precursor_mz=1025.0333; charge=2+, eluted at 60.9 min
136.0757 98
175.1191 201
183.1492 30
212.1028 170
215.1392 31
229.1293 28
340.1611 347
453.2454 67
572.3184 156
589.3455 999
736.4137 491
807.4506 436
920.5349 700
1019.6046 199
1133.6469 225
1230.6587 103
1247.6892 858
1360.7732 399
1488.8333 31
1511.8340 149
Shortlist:
- SDFPNQINNVLAFPGLFR: 0.99
Modifications: none
Elemental formula: C95H141N25O26
Monoisotopic mass: 2048.0480 Da
Intensity explained: 94%
Neutral mass: 2048.052 Da
Annotation: y1 (175.1191) | PN internal (212.1028) | PNQ internal (340.1611) | PNQI internal (453.2454) | y5-NH3 (572.3184) | y5 (589.3455) | y6 (736.4137) | y7 (807.4506) | y8 (920.5349) | y9 (1019.6046) | y10 (1133.6469) | y11-NH3 (1230.6587) | y11 (1247.6892) | y12 (1360.7732) | y13 (1488.8333)

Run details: enzyme=trypsin. Analysis was carried out on Q Exactive HF.